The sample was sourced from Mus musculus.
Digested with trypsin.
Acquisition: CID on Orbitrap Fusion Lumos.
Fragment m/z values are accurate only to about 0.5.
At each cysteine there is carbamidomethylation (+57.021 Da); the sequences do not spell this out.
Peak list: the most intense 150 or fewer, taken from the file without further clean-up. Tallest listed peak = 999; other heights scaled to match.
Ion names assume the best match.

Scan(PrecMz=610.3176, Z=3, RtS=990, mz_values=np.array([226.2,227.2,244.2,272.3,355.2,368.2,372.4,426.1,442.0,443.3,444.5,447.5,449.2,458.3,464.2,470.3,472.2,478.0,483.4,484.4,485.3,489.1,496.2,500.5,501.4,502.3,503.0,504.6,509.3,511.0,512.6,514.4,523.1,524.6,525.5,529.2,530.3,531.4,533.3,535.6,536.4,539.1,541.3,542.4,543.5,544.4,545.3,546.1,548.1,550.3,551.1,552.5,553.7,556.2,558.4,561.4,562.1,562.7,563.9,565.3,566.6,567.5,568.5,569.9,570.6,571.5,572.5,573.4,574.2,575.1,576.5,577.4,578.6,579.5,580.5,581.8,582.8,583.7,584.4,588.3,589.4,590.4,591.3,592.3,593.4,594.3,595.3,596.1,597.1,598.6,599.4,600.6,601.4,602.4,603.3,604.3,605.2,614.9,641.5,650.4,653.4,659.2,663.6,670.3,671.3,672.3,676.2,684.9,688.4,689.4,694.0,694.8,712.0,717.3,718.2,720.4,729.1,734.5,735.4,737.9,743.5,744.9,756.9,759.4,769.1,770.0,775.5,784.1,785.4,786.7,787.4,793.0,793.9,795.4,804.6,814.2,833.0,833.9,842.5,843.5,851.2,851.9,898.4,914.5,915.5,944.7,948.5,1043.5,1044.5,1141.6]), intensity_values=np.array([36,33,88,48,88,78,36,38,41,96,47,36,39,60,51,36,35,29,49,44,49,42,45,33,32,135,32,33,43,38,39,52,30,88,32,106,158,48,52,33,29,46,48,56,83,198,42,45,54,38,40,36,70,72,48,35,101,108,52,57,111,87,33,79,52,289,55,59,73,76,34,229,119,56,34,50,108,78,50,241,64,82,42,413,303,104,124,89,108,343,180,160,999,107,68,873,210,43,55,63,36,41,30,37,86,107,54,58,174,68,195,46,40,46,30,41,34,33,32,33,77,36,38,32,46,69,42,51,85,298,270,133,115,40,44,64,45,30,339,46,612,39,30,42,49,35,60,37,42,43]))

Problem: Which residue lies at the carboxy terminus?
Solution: Lysine (K)

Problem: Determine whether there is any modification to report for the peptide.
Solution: Nope.

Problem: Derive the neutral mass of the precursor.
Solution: In daltons, 1827.931, from (m/z − 1.00728) × 3.

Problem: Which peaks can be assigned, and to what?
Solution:
- 244.2: y2
- 372.4: y3
- 443.3: b4 or y4
- 530.3: b5 or y5
- 571.5: y11++
- 601.4: y6
- 602.4: y6 isotope
- 604.3: p-H2O+++
- 671.3: b7-NH3
- 672.3: y7
- 688.4: b7
- 689.4: b7 isotope
- 694.0: b14++ or y14++
- 785.4: b8
- 851.2: y17++
- 914.5: b9
- 915.5: y9
- 1043.5: b10
- 1044.5: y10
- 1141.6: y11

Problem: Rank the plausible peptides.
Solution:
  KQSVSGTPEENAASAKPK (confidence 0.99)

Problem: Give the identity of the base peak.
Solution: m/z 601.4 corresponds to y6, i.e. the last 6 residues (ASAKPK), charge 1+.

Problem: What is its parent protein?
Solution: A-kinase anchor protein 6 (Akap6, Q2VEB4), residues 2248 to 2265.

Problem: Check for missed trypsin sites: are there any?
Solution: It contains 1, located after K1.

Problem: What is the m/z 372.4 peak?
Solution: m/z 372.4 is y3: the last 3 residues (KPK), charge 1+.